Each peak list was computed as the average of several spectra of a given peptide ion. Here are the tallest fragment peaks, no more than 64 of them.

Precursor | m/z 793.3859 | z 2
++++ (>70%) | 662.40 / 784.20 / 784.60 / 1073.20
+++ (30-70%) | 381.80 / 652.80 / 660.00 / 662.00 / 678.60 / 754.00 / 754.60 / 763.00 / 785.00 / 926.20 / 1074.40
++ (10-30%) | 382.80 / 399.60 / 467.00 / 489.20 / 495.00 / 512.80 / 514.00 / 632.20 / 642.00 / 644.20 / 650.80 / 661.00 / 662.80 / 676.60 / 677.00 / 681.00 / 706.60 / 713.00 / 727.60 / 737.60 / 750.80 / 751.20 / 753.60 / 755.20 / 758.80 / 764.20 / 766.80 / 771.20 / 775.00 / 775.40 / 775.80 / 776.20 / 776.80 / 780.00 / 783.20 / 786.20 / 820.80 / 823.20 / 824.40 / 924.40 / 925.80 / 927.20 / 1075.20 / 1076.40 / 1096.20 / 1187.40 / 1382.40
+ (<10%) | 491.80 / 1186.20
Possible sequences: {"FDHIFYTGNSTVGK": "secure, 99%"}
Matched intensity: 35%; Cleavages seen: 6 of 13
Assigned peaks: 662.00 (y7); 763.00 (y8); 926.20 (y9); 1073.20 (y10); 1186.20 (y11); 512.80 (b4); 660.00 (b5); 823.20 (b6); 1382.40 (b12); 495.00 (b4-H2O); 642.00 (b5-H2O); 632.20 (a5); 381.80 (b3-H2O or y8++); 784.60 (precursor-H2O++); 661.00 (b5 iso1); 927.20 (y9 iso1)

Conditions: The origin of the sample is Danio rerio. Fragmentation used: CID. Low-resolution MS/MS; allow 0.5 m/z on fragment masses.